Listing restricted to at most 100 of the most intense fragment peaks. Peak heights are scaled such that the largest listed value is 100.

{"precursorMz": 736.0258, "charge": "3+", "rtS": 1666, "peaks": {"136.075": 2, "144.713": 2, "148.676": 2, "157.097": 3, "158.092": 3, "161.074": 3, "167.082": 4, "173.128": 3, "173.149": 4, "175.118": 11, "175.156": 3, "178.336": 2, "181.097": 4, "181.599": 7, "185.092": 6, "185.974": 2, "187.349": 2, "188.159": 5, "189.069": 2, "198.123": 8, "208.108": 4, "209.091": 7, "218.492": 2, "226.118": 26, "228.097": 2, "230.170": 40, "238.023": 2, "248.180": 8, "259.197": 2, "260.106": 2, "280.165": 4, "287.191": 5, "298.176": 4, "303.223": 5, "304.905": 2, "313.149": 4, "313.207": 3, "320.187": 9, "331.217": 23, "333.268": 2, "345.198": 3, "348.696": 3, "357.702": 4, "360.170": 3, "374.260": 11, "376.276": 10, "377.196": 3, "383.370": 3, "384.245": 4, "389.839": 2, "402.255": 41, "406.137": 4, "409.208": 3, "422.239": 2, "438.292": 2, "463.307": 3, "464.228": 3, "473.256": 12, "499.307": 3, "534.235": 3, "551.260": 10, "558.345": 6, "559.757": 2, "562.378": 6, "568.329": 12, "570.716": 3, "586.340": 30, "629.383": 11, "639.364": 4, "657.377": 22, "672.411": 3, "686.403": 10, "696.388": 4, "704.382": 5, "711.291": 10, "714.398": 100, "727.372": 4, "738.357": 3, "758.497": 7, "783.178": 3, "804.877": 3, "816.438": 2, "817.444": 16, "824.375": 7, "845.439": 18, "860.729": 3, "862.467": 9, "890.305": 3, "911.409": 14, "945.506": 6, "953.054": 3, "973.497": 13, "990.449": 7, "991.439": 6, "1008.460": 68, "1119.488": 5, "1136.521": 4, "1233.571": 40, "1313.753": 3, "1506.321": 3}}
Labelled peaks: 175.118 [y1], 377.196 [y3], 464.228 [y4], 551.260 [y5], 711.291 [y6], 824.375 [y7], 911.409 [y8], 1008.460 [y9], 1136.521 [y10], 1233.571 [y11], 331.217 [b1], 402.255 [b2], 499.307 [b3], 586.340 [b4], 657.377 [b5], 714.398 [b6], 845.439 [b7], 973.497 [b8], 158.092 [y1-NH3], 360.170 [y3-NH3], 534.235 [y5-NH3], 990.449 [y9-H2O], 991.439 [y9-NH3], 1119.488 [y10-NH3], 559.757 [y10-H2O++], 384.245 [b2-H2O], 568.329 [b4-H2O], 639.364 [b5-H2O], 696.388 [b6-H2O], 303.223 [a1], 374.260 [a2], 558.345 [a4], 629.383 [a5], 686.403 [a6], 817.444 [a7], 945.506 [a8], 157.097 [int PS-CO], 161.074 [int GM-CO], 167.082 [int PS-H2O], 185.092 [int PS], 189.069 [int GM], 198.123 [int QP-CO], 226.118 [int QP], 260.106 [int MQ], 280.165 [int PSL-H2O], 298.176 [int PSL], 313.149 [int QPS], 406.137 [int C[+57.0215]SSA], 230.170 [tag ion]
Shortlist: {"[+229.1629]-TAPSAGMQPQPSLC[+57.0215]SSAMR": "99%"}
Modified residues: a TMT 6/10/11-plex tag on the N-terminus and carbamidomethylation on C14 | Elemental formula: C87[13C]4H153N26[15N]O30S3 | Calculated mass: 2205.0543 Da | Error: +0.6 ppm | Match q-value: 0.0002

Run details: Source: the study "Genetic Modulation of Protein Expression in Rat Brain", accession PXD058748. Source species: Rattus norvegicus. Conditions of this sample: material: whole brain. For digestion, trypsin was used. These are HCD spectra acquired on Orbitrap Fusion.